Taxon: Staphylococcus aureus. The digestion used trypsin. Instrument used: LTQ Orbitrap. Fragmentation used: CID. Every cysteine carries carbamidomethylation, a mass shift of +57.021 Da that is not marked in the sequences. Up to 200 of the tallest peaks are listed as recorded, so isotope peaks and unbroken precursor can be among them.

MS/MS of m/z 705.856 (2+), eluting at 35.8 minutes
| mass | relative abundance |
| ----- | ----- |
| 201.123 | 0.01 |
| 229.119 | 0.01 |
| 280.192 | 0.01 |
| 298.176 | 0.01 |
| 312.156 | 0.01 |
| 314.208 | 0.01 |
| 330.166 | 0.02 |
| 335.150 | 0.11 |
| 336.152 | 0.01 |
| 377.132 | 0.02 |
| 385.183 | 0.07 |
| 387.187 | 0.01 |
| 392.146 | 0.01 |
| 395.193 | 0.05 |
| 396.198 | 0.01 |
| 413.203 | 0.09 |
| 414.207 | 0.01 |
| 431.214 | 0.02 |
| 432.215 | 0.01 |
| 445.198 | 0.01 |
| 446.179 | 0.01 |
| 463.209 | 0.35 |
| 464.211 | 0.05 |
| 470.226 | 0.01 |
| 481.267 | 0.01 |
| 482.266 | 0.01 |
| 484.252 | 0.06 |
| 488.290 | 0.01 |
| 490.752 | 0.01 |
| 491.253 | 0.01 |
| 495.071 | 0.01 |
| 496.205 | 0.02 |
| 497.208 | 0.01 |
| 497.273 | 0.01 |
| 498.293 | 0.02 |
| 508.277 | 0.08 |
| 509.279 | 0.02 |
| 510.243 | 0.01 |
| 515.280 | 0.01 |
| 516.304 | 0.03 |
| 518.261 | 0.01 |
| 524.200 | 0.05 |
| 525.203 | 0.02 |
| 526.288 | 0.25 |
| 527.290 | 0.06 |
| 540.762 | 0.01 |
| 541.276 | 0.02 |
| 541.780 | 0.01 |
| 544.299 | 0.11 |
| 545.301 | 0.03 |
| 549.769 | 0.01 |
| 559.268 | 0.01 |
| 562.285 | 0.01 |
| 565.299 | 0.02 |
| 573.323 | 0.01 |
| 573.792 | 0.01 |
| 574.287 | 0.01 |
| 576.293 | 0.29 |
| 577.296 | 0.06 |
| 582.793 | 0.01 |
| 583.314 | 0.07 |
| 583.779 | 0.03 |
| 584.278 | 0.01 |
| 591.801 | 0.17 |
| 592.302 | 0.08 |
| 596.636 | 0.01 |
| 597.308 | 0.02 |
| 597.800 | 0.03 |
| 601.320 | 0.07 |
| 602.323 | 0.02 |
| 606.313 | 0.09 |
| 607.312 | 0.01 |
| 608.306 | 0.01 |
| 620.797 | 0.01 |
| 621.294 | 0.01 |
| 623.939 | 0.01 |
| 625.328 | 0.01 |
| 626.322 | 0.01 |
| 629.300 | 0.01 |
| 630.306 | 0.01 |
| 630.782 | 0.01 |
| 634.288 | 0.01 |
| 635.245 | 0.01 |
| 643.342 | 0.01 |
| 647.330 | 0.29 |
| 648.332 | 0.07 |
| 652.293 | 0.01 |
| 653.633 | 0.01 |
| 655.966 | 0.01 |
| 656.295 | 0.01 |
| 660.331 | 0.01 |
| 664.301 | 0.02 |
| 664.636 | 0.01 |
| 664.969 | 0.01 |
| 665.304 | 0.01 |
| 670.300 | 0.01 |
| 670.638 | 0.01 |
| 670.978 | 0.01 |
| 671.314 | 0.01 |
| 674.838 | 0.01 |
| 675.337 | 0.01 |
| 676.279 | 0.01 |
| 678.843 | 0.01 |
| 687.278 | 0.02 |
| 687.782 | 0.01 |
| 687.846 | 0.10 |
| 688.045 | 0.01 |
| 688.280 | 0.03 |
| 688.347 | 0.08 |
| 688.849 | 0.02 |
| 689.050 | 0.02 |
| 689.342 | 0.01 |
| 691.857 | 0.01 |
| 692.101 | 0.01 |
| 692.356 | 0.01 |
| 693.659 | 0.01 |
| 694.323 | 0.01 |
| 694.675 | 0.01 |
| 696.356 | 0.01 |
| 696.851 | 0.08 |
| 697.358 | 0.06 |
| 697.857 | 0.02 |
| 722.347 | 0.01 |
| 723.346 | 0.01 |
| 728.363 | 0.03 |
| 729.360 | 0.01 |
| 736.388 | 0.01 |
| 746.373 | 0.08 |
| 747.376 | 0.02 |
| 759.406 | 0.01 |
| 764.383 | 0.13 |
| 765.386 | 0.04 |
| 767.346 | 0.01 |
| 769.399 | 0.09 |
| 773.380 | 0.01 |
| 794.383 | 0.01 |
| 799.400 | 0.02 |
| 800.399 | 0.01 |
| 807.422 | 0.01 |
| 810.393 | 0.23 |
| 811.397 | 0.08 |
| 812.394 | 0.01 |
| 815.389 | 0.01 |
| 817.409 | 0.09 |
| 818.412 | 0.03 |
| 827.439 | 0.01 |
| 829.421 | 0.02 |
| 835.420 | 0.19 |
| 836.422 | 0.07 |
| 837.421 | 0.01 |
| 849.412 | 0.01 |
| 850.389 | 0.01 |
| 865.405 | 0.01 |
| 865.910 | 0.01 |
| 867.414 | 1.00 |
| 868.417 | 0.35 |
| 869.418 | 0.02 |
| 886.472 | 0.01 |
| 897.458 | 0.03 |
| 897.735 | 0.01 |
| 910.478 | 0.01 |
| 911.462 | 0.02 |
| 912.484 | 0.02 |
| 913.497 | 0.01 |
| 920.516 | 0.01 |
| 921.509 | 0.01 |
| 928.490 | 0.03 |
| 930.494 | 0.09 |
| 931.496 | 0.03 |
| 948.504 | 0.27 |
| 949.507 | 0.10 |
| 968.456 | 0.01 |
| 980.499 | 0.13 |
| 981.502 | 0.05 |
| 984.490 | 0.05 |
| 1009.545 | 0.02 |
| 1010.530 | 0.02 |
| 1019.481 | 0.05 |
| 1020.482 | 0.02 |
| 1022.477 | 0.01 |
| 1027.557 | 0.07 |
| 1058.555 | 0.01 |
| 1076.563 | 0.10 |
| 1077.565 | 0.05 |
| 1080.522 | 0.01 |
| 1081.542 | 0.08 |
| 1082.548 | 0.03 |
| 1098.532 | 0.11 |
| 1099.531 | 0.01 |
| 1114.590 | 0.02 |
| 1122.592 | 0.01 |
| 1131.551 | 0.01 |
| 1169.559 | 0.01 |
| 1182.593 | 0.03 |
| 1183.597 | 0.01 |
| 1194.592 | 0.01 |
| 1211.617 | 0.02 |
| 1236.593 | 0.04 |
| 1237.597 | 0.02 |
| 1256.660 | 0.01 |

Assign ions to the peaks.
335.150	y(2) +CR
463.209	y(3) +Q
576.293	y(4) +I
647.330	y(5) +A
810.393	y(6) +Y
867.414	y(7) +G
980.499	y(8) +L
490.752	y(8)^2
1081.542	y(9) +T
541.276	y(9)^2
1182.593	y(10) +T
591.801	y(10)^2
229.119	b(2) +DI
330.166	b(3) +T
431.214	b(4) +T
544.299	b(5) +L
601.320	b(6) +G
764.383	b(7) +Y
835.420	b(8) +A
948.504	b(9) +I
1076.563	b(10) +Q
1236.593	b(11) +C
445.198	y(3)-H2O
446.179	y(3)-NH3
559.268	y(4)-NH3
850.389	y(7)-NH3
582.793	y(10)-H2O^2
312.156	b(3)-H2O
413.203	b(4)-H2O
526.288	b(5)-H2O
583.314	b(6)-H2O
746.373	b(7)-H2O
817.409	b(8)-H2O
930.494	b(9)-H2O
1058.555	b(10)-H2O
201.123	a(2)
516.304	a(5)
573.323	a(6)
736.388	a(7)
807.422	a(8)
696.851	p-H2O^2
336.152	y(2) isotope
414.207	b(4)-H2O isotope
432.215	b(4) isotope
464.211	y(3) isotope
491.253	y(8)^2 isotope
527.290	b(5)-H2O isotope
541.780	y(9)^2 isotope
545.301	b(5) isotope
577.296	y(4) isotope
592.302	y(10)^2 isotope
602.323	b(6) isotope
648.332	y(5) isotope
697.358	p-H2O^2 isotope
697.857	p-H2O^2 2nd isotope
747.376	b(7)-H2O isotope
765.386	b(7) isotope
811.397	y(6) isotope
812.394	y(6) 2nd isotope
818.412	b(8)-H2O isotope
836.422	b(8) isotope
837.421	b(8) 2nd isotope
868.417	y(7) isotope
869.418	y(7) 2nd isotope
931.496	b(9)-H2O isotope
949.507	b(9) isotope
981.502	y(8) isotope
1077.565	b(10) isotope
1082.548	y(9) isotope
1183.597	y(10) isotope
1237.597	b(11) isotope

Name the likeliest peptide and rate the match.
1. DITTLGYAIQCR [99%]

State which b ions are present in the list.
b2, b3, b4, b5, b6, b7, b8, b9, b10 and b11.